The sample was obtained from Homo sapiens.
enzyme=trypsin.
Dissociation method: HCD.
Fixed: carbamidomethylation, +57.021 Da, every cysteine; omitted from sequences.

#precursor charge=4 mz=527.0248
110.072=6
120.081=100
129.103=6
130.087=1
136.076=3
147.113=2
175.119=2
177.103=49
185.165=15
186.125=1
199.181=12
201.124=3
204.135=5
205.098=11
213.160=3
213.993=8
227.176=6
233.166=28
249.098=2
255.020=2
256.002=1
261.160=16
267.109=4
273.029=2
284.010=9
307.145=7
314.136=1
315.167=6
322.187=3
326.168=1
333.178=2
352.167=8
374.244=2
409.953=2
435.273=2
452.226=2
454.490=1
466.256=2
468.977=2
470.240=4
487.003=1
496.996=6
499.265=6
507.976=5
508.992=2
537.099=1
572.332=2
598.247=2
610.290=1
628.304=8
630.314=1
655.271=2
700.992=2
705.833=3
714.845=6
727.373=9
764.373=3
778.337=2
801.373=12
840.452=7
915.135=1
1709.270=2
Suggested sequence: GFFLLVEGGRIDHGHHEGK (confidence 0.99)
Modifications: none; Elemental formula: C95H141N29O26; Error: +4.7 ppm; Share of listed intensity explained: 74%; Bonds covered: 9 of 18; Species: Homo sapiens; Observed mass: 2104.070 Da; Stretches of unproven order: G1-F2, E7-D12, H13-H15
Matched peaks: immonium H (110.072), immonium F (120.081), y1-H2O (129.103), y1-NH3 (130.087), y1 (147.113), a2 (177.103), LV-CO internal (185.165), y2-H2O (186.125), LL-CO internal (199.181), y2 (204.135), b2 (205.098), LV internal (213.160), LL internal (227.176), FL-CO internal (233.166), HE-H2O internal (249.098), FL internal (261.160), HE internal (267.109), y3-H2O (315.167), y3 (333.178), b3 (352.167), FLL internal (374.244), y4-H2O (452.226), y4 (470.240), y13-H2O++ (705.833), y13++ (714.845), y14++ (764.373), y7 (801.373)